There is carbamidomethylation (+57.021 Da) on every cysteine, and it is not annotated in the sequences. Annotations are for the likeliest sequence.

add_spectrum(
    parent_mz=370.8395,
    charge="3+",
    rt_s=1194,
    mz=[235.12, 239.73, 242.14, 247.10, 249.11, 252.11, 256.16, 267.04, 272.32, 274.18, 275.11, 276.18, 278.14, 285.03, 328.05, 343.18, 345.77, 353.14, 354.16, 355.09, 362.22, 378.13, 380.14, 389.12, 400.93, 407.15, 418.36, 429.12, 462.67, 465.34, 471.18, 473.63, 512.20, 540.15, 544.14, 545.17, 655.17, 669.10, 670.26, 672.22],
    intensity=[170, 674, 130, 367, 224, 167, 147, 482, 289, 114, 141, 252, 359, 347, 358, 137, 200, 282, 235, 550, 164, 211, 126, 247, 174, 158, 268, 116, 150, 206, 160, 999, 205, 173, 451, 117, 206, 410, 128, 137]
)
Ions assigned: 544.14 is y4; 278.14 is y2; 418.36 is y6^2+; 276.18 is b2; 407.15 is y3; 672.22 is y5; 545.17 is y4 isotope
Peptide matches: {"FQYQHEMK": "confident"}
Modified residues: none
Calculated mass: 1109.4964 Da
Precursor error: +0.2 ppm
Share of listed intensity explained: 17%
Cleavages seen: 5 of 7
From protein: tRNA uridine 5-carboxymethylaminomethyl modification enzyme MnmG (mnmG, P25812)
Location: 103-110
Observed mass: 1109.497 Da
Residues the ladder does not order: F1-Q2, M7-K8

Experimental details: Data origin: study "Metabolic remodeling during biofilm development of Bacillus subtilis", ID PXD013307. The sample originates from Bacillus subtilis subsp. subtilis NCIB 3610 = ATCC 6051 = DSM 10. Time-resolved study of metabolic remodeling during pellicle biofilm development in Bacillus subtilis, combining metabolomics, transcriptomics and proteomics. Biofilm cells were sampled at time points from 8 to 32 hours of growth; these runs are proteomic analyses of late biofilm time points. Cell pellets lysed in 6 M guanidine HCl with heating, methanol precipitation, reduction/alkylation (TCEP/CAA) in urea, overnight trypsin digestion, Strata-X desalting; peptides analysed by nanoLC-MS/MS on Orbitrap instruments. Sample conditions: strain: NCIB 3610; material: pellicle biofilm cells; time: 32 h. Enzyme used for proteolysis: trypsin. The technique used to fragment the peptides was HCD. The fragment scans are low resolution (about ±0.5 m/z).